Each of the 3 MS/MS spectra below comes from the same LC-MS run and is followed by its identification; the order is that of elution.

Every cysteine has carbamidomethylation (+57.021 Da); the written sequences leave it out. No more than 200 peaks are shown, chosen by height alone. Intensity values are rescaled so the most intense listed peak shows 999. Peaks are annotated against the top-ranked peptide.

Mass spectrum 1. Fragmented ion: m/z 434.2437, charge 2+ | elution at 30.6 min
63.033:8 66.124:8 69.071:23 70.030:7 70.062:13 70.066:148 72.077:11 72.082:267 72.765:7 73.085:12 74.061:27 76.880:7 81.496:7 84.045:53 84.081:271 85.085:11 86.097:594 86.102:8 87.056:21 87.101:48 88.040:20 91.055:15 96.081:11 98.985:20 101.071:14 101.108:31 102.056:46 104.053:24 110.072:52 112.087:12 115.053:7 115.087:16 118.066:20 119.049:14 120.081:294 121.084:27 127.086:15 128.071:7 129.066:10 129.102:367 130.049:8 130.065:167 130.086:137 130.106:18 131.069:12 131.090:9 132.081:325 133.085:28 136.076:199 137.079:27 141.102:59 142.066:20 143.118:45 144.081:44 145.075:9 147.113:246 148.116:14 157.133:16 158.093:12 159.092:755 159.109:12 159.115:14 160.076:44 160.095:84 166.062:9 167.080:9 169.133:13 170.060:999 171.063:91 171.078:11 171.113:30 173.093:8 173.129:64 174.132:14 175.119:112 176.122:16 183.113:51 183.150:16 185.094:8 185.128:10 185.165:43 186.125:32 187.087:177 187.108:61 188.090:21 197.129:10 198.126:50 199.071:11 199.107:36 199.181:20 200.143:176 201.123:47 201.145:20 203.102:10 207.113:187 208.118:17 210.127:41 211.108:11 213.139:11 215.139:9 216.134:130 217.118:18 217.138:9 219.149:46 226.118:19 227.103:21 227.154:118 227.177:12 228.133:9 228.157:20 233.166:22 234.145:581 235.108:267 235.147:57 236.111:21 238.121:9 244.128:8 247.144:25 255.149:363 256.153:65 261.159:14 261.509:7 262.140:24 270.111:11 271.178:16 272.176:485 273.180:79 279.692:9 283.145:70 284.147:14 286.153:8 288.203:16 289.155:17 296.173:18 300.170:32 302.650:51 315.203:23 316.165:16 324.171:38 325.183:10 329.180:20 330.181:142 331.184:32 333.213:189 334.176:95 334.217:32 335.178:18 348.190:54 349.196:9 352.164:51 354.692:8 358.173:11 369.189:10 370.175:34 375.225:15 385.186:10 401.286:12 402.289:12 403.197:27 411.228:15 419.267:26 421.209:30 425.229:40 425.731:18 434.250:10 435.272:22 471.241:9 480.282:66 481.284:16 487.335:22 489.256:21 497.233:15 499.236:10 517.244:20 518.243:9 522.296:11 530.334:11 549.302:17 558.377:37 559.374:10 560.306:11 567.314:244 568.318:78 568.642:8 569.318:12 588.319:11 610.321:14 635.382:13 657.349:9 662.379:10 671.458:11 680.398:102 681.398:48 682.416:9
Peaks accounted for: 147.113 [y1 +K] | 234.145 [y2 +S] | 333.213 [y3 +V] | 480.282 [y4 +F] | 567.314 [y5 +S] | 680.398 [y6 +I] | 300.170 [b2 +WI] | 129.102 [y1-H2O] | 130.086 [y1-NH3] | 216.134 [y2-H2O] | 217.118 [y2-NH3] | 315.203 [y3-H2O] | 549.302 [y5-H2O] | 369.189 [b3-H2O] | 272.176 [a2] | 425.229 [prec-NH3^2] | 159.115 [VS-CO internal] | 173.129 [IS-CO internal] | 183.113 [IS-H2O internal] | 187.108 [VS internal] | 201.123 [IS internal] | 207.113 [SF-CO internal] | 219.149 [FV-CO internal] | 235.108 [SF internal] | 247.144 [FV internal] | 316.165 [SFV-H2O internal] | 330.181 [ISF-H2O internal] | 334.176 [SFV internal] | 348.190 [ISF internal] | 421.209 [SFVS internal] | 72.082 [Imm-V] | 84.081 [Imm-K-NH3] | 86.097 [Imm-L/I] | 101.108 [Imm-K] | 120.081 [Imm-F] | 159.092 [Imm-W] | 73.085 [Imm-V isotope] | 85.085 [Imm-K-NH3 isotope] | 87.101 [Imm-L/I isotope] | 121.084 [Imm-F isotope] | 131.090 [y1-NH3 isotope] | 148.116 [y1 isotope] | 174.132 [IS-CO internal isotope] | 208.118 [SF-CO internal isotope] | 217.138 [y2-H2O isotope] | 235.147 [y2 isotope] | 236.111 [SF internal isotope] | 273.180 [a2 isotope] | 331.184 [ISF-H2O internal isotope] | 334.217 [y3 isotope] | 335.178 [SFV internal isotope] | 349.196 [ISF internal isotope] | 425.731 [prec-NH3^2 isotope] | 481.284 [y4 isotope] | 568.318 [y5 isotope] | 569.318 [y5 2nd isotope] | 681.398 [y6 isotope]
Possible peptides: {"WISFVSK with an M+1 precursor": "confident"}
Monoisotopic mass: 865.4698 Da

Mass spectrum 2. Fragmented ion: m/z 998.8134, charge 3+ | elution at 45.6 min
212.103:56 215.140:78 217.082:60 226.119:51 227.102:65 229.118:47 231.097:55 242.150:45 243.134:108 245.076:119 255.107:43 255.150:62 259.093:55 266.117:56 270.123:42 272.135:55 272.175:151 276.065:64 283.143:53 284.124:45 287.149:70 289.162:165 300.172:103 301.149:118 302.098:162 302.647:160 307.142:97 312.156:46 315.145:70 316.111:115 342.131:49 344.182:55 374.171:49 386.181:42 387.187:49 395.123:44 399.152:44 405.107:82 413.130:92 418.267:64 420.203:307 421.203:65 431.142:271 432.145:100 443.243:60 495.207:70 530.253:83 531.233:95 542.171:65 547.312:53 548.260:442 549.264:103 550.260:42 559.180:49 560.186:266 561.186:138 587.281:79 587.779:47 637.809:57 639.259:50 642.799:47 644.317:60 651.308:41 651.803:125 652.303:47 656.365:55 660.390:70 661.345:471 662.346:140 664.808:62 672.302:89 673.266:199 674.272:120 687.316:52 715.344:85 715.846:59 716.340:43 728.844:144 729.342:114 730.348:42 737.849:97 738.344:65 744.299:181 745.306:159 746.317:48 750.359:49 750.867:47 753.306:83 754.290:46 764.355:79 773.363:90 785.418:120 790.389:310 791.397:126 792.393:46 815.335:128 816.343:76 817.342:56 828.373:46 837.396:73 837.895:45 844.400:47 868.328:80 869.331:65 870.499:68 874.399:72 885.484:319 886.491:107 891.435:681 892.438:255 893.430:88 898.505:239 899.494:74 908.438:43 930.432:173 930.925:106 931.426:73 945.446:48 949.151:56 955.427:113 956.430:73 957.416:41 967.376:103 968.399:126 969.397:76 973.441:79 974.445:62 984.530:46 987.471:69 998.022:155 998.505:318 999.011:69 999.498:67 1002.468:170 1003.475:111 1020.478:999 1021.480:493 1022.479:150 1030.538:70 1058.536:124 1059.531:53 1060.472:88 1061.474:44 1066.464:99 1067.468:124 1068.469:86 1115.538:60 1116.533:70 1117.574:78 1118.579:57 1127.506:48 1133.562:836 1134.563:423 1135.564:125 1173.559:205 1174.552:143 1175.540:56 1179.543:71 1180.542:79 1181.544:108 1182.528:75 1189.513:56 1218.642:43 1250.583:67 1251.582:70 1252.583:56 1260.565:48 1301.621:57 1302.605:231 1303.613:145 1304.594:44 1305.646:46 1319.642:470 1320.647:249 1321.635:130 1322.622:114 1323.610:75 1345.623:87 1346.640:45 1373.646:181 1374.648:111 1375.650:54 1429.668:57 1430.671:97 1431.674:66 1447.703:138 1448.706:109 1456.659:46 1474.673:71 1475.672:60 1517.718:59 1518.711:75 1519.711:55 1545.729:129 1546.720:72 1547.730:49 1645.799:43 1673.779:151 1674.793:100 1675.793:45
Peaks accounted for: 289.162 [y2 +NR] | 420.203 [y3 +M] | 548.260 [y4 +Q] | 661.345 [y5 +I] | 790.389 [y6 +E] | 891.435 [y7 +T] | 1020.478 [y8 +E] | 1133.562 [y9 +L] | 1319.642 [y10 +W] | 1447.703 [y11 +Q] | 387.187 [b4] | 656.365 [b6 +LR] | 785.418 [b7 +E] | 898.505 [b8 +L] | 1058.536 [b9 +C] | 1173.559 [b10 +D] | 587.281 [b10^2] | 1302.605 [b11 +E] | 651.803 [b11^2] | 1373.646 [b12 +A] | 687.316 [b12^2] | 1474.673 [b13 +T] | 737.849 [b13^2] | 1545.729 [b14 +A] | 773.363 [b14^2] | 1673.779 [b15 +Q] | 837.396 [b15^2] | 930.432 [b16^2 +W] | 272.135 [y2-NH3] | 530.253 [y4-H2O] | 531.233 [y4-NH3] | 266.117 [y4-NH3^2] | 644.317 [y5-NH3] | 874.399 [y7-NH3] | 1002.468 [y8-H2O] | 1116.533 [y9-NH3] | 1301.621 [y10-H2O] | 1430.671 [y11-NH3] | 715.344 [y11-H2O^2] | 312.156 [b3-H2O] | 642.799 [b11-H2O^2] | 1456.659 [b13-H2O] | 728.844 [b13-H2O^2] | 764.355 [b14-H2O^2] | 1030.538 [a9] | 1517.718 [a14] | 215.140 [EL-CO internal] | 217.082 [SE internal] | 231.097 [ET internal] | 242.150 [IQ internal] | 243.134 [EL internal] | 245.076 [DE internal] | 272.175 [WL-CO internal] | 276.065 [CD internal] | 283.143 [TAQ-H2O internal] | 287.149 [QW-CO internal] | 300.172 [WL internal] | 301.149 [TAQ internal] | 315.145 [QW internal] | 316.111 [DEA internal] | 344.182 [LET internal] | 386.181 [AQW internal] | 405.107 [CDE internal] | 421.203 [y3 isotope] | 549.264 [y4 isotope] | 587.779 [b10^2 isotope] | 652.303 [b11^2 isotope] | 662.346 [y5 isotope] | 715.846 [y11-H2O^2 isotope] | 729.342 [b13-H2O^2 isotope] | 791.397 [y6 isotope] | 837.895 [b15^2 isotope] | 892.438 [y7 isotope] | 930.925 [b16^2 isotope] | 931.426 [b16^2 2nd isotope] | 1003.475 [y8-H2O isotope] | 1021.480 [y8 isotope] | 1022.479 [y8 2nd isotope] | 1059.531 [b9 isotope] | 1134.563 [y9 isotope] | 1135.564 [y9 2nd isotope] | 1303.613 [b11 isotope] | 1320.647 [y10 isotope] | 1374.648 [b12 isotope] | 1375.650 [b12 2nd isotope] | 1431.674 [y11-NH3 isotope] | 1448.706 [y11 isotope] | 1475.672 [b13 isotope] | 1518.711 [a14 isotope] | 1519.711 [a14 2nd isotope] | 1546.720 [b14 isotope] | 1547.730 [b14 2nd isotope] | 1674.793 [b15 isotope] | 1675.793 [b15 2nd isotope]
Possible peptides: {"LSEGLRELCDEATAQWLETEIQMNR with an M+2 precursor": "confident"}
Monoisotopic mass: 2991.4066 Da

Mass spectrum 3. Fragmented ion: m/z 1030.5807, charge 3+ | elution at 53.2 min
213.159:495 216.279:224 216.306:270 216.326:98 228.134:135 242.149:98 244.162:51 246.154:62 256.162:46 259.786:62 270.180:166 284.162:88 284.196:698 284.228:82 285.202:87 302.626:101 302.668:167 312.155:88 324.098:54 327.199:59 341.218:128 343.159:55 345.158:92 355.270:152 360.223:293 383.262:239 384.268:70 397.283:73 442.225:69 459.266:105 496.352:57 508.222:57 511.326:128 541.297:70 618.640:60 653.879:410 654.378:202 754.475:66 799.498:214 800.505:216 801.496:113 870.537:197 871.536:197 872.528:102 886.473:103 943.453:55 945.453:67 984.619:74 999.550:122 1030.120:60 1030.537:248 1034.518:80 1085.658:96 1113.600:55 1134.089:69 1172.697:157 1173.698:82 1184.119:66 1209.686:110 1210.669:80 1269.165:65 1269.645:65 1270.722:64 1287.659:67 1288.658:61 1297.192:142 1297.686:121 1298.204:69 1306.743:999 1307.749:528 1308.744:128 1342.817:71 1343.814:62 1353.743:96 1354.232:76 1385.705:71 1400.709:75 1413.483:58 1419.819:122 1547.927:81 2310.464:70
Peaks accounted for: 459.266 [y4] | 886.473 [y8] | 999.550 [y9 +L] | 1209.686 [y11 +PI] | 1306.743 [y12 +P] | 653.879 [y12^2] | 1419.819 [y13 +L] | 1547.927 [y14 +K] | 1134.089 [y20^2] | 1297.192 [y24^2] | 1353.743 [y25^2 +I] | 213.159 [b2 +IV] | 284.196 [b3 +A] | 383.262 [b4 +V] | 496.352 [b5 +I] | 355.270 [a4] | 228.134 [VQ internal] | 242.149 [IGA internal] | 270.180 [VAV internal] | 327.199 [GAVV internal] | 341.218 [ILN internal] | 343.159 [DVQ internal] | 442.225 [VDVQ internal] | 285.202 [b3 isotope] | 384.268 [b4 isotope] | 654.378 [y12^2 isotope] | 1297.686 [y24^2 isotope] | 1307.749 [y12 isotope] | 1308.744 [y12 2nd isotope]
Possible peptides: {"IVAVIGAVVDVQFDDKLPPILNALEVQGR with an M+1 precursor": "fairly confident", "IVAVIGAVVDVQ[Deamidated]FDDKLPPILNALEVQGR": "doubtful"}
Monoisotopic mass: 3087.7332 Da

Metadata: The sample was obtained from Echinococcus multilocularis. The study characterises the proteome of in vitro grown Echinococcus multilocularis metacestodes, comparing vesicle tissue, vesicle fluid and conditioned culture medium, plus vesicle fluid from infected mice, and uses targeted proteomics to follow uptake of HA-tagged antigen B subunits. The protease here was trypsin. The technique used to fragment the peptides was HCD.